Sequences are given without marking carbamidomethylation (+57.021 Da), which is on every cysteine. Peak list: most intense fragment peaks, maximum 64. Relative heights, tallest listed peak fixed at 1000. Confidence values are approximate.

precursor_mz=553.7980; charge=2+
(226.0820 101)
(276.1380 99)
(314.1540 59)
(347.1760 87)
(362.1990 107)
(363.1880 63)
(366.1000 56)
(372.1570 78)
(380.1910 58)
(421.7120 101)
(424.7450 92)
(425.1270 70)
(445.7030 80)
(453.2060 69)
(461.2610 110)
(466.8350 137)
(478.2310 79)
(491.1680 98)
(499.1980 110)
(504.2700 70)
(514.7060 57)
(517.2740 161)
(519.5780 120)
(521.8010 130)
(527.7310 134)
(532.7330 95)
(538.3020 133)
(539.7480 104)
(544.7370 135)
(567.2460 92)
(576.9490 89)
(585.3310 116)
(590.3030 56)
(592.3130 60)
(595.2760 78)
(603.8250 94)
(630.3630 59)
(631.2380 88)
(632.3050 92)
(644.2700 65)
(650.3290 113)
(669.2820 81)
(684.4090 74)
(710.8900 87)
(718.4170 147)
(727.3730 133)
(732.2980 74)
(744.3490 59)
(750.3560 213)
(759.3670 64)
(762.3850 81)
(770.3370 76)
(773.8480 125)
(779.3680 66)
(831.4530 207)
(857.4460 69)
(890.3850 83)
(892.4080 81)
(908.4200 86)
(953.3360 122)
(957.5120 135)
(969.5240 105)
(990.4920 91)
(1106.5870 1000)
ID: M[+15.9949]KIQINTDK - 90%
Mods: oxidation on M1; Explained intensity: 25%; Backbone bonds with an ion: 4 of 8; Observed mass: 1105.581 Da; Residues whose order the peaks leave open: M1-K2, I3-Q4, T7-K9
Peak annotations:
parent 1106.5870
y7 831.4530
b4 517.2740
b6-17 727.3730
b2 276.1380
y3 363.1880
b5 630.3630
y5 590.3030

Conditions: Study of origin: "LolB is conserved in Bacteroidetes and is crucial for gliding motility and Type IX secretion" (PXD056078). Derived from Flavobacterium johnsoniae. The sample was digested using trypsin. MS/MS acquired on timsTOF Pro.